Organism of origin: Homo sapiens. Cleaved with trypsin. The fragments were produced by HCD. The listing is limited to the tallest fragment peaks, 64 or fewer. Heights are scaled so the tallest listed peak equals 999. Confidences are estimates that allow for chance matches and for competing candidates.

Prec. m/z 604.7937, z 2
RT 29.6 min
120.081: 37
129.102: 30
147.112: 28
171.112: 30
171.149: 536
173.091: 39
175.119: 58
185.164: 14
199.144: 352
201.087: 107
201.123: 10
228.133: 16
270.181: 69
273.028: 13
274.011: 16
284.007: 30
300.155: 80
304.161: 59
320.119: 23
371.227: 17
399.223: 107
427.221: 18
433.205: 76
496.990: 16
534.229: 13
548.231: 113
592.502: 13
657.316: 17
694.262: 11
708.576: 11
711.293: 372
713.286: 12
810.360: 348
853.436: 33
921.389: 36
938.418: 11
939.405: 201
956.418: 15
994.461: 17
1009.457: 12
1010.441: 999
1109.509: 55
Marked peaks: 1010.441 = y8+, 171.149 = a2+, 711.293 = y5+, 199.144 = b2+, 810.360 = y6+, 939.405 = y7+, 548.231 = y4+, 201.087 = internal AE, 399.223 = b4+, 300.155 = internal VAE, 433.205 = y3+, 270.181 = b3+, 304.161 = y2+, 175.119 = y1+, 1109.509 = y9+, 173.091 = internal AE-CO, 921.389 = y7-H2O+, 171.112 = internal VA, 371.227 = a4+, 694.262 = y5-NH3+
Assignment: VVAEVYDQ[Deamidated]ER
Match probability: 99%
Runners-up: none close
Theoretical neutral mass: 1207.5721 Da | Precursor mass error: +0.6 ppm | Cleavages seen: 9 of 9 | Protein's organism: Homo sapiens | Measured neutral mass: 1207.573 Da